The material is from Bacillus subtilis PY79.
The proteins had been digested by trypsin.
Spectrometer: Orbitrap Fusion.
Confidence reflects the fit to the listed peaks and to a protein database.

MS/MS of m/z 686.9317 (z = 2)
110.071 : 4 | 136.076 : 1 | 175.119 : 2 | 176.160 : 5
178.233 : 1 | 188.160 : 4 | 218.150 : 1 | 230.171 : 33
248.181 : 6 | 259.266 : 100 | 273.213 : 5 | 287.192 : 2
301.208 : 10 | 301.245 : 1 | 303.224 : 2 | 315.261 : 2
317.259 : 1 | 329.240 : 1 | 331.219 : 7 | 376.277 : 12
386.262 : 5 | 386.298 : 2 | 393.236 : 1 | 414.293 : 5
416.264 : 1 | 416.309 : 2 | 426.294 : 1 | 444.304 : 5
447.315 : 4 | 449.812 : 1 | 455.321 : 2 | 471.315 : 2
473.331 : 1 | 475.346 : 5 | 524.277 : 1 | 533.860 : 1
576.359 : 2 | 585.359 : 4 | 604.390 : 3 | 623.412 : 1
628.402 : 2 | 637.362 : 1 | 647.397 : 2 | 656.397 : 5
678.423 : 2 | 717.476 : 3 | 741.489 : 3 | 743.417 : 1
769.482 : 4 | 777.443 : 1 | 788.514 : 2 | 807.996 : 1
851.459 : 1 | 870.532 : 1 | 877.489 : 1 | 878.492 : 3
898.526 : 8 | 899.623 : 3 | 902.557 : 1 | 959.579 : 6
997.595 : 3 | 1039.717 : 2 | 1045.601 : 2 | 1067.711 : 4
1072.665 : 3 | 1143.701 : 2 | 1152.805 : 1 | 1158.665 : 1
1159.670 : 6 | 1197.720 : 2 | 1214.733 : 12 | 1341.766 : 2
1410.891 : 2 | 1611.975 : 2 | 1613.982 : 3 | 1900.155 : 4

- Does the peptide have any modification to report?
  Yes, as follows: a TMT 6/10/11-plex tag on the N-terminus and a TMT 6/10/11-plex tag on K9.

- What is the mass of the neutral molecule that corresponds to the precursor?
  Evaluating 2 × (m/z − 1.00728) gives 1371.849 Da.

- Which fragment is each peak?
  y1 +K[TMT6plex] 376.277 | y2 +V 475.346 | y3 +E 604.390 | y4 +L 717.476 | y5 +A 788.514 | y6 +N 902.557 | y7 +G 959.579 | y8 +I 1072.665 | b1 +[TMT6plex]-A 301.208 | b2 +I 414.293 | b3 +G 471.315 | b4 +N 585.359 | b5 +A 656.397 | b6 +L 769.482 | b7 +E 898.526 | b8 +V 997.595 | a1 273.213 | a2 386.298 | a5 628.402 | a6 741.489 | a7 870.532 | parent-NH3(2+) 678.423 | intact tag 230.171

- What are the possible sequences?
  [TMT6plex]-AIGNALEVK[TMT6plex]
Match confidence: 99%